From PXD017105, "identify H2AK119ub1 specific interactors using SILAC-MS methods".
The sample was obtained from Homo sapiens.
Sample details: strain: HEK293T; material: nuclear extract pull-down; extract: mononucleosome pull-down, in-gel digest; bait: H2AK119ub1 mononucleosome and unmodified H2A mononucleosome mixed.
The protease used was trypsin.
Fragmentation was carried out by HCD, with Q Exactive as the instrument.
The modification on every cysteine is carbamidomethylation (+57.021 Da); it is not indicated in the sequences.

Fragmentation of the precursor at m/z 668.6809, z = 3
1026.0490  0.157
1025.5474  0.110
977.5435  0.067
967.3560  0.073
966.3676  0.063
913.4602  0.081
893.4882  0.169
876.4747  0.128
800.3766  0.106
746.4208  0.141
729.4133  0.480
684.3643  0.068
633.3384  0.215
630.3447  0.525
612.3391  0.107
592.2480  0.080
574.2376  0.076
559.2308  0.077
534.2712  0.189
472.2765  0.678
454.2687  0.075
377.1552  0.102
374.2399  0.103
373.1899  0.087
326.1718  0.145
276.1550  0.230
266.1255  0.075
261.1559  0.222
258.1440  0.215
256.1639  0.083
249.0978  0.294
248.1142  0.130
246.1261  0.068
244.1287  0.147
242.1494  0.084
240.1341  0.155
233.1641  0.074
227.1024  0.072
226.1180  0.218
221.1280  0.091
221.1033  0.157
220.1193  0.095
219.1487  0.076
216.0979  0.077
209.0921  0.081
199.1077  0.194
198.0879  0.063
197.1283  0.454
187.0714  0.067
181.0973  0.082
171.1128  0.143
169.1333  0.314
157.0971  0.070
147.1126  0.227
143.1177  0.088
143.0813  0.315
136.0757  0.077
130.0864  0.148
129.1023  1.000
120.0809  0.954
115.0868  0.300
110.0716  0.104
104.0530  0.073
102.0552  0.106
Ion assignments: 129.1023 (y1-H2O), 120.0809 (immonium F), 472.2765 (y4), 630.3447 (y6), 729.4133 (y7), 197.1283 (internal PV), 143.0813 (b2), 169.1333 (internal PV-CO), 115.0868 (a2), 276.1550 (y2), 147.1126 (y1), 258.1440 (y2-H2O), 199.1077 (internal TP), 130.0864 (y1-NH3), 244.1287 (internal KD), 326.1718 (internal PVE), 171.1128 (internal AV), 876.4747 (y8), 612.3391 (y6-H2O), 102.0552 (immonium E), 800.3766 (b8), 143.1177 (internal AV-CO), 242.1494 (b3), 181.0973 (internal TP-H2O), 913.4602 (b9), 216.0979 (internal NT), 454.2687 (y4-H2O), 157.0971 (internal VG), 187.0714 (internal GE), 198.0879 (internal NT-H2O)
Sequence: AAVGEEKDINTFVGTPVEK (0.99)
Modifications: none
Elemental formula: C88H142N22O31
Bonds covered: 10 of 18
Organism: Homo sapiens